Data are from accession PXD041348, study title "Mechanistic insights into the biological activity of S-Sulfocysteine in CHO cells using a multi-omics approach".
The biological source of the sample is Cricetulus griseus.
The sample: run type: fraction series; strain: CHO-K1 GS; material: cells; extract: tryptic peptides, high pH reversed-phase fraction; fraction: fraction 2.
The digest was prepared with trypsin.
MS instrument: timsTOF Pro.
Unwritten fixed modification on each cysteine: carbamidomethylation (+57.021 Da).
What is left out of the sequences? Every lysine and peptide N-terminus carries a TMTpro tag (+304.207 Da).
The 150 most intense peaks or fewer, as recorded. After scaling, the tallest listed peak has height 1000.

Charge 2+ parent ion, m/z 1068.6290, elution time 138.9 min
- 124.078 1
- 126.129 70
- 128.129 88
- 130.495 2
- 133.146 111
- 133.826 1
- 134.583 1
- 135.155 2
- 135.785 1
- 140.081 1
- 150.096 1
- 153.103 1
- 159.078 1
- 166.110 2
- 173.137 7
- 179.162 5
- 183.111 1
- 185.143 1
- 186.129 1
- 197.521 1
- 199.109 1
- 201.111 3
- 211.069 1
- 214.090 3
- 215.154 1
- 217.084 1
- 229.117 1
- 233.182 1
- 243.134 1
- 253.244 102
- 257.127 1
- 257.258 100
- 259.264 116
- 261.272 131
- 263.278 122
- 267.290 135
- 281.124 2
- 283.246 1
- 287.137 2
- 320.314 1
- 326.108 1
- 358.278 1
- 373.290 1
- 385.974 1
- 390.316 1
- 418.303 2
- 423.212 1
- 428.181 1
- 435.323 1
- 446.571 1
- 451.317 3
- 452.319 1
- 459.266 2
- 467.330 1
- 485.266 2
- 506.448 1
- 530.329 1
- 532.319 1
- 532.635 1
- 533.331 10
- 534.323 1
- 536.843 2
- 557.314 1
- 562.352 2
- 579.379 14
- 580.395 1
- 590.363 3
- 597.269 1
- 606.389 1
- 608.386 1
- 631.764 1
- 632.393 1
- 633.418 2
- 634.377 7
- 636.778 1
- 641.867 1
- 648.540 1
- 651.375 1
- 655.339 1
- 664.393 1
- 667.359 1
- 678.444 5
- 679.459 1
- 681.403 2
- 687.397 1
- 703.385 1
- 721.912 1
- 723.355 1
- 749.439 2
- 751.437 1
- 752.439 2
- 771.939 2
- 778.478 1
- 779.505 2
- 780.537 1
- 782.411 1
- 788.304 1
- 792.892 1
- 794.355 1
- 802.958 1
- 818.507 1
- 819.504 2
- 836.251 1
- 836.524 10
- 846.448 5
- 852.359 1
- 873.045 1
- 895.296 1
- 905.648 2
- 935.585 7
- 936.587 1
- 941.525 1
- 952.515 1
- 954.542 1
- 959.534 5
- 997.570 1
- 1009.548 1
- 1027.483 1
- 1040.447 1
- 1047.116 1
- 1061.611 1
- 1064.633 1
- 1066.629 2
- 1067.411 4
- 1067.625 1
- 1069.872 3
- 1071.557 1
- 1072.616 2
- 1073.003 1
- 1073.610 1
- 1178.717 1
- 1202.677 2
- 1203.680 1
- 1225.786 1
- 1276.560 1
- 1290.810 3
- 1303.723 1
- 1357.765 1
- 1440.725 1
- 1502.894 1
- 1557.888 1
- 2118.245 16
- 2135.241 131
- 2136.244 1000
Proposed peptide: LDTPDLLEVGTVQK
Chance of being right: 60%
Runners-up: none close
Measured neutral mass: 2135.243 Da
Fragment matches:
126.13 reporter
128.13 reporter
133.15 reporter
135.16 reporter
418.30 b1
451.32 y1
452.32 y1 M+1
533.33 b2
562.35 y2-NH3
579.38 y2
606.39 a3
634.38 b3
678.44 y3
779.51 y4
818.51 y5-H2O
819.50 y5-NH3
836.52 y5
846.45 b5
935.59 y6
936.59 y6 M+1
941.53 b6-H2O
959.53 b6
1064.63 y7
1072.62 b7
1073.61 b7 M+1
1290.81 y9
1357.77 b10
1502.89 y11
1557.89 b12
2136.24 prec